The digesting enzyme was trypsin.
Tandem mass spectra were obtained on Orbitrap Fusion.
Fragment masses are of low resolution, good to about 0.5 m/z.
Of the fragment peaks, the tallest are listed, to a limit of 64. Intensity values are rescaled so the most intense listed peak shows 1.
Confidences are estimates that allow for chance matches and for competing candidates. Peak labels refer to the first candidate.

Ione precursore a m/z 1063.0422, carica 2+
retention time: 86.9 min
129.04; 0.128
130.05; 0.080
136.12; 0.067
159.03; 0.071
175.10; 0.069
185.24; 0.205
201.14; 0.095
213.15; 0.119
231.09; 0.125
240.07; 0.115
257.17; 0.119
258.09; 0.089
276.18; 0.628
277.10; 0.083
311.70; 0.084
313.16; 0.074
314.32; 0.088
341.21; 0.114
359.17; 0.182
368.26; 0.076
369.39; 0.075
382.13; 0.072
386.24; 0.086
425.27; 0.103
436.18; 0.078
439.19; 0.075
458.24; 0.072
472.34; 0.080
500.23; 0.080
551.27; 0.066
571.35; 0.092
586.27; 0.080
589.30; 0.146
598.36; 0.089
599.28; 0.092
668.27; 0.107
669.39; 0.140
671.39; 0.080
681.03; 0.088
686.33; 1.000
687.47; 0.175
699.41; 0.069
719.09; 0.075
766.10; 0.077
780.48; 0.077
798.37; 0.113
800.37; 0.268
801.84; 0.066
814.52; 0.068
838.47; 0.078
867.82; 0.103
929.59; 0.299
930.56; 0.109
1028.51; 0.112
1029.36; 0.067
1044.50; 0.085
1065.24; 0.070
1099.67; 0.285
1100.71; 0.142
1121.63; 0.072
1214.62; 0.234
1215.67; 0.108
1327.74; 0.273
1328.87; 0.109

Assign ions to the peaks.
175.10 is y1 +R, 276.18 is y2 +T, 589.30 is y5 +PTD, 686.33 is y6 +P, 800.37 is y7 +N, 1028.51 is y9 +VE, 1099.67 is y10 +A, 1214.62 is y11 +D, 1327.74 is y12 +L, 213.15 is b2 +LV, 314.32 is b3 +T, 571.35 is b5 +EQ, 699.41 is b6 +Q, 798.37 is b7 +V, 668.27 is y6-H2O, 669.39 is y6-NH3, 425.27 is b4-H2O, 780.48 is b7-H2O, 185.24 is a2, 671.39 is a6, 687.47 is y6 13C, 1029.36 is y9 13C, 1100.71 is y10 13C, 1215.67 is y11 13C, 1328.87 is y12 13C

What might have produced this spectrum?
LVTEQQVLDAVENPPTDTR (0.99)

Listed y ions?
y1, y2, y5, y6, y7, y9, y10, y11 and y12.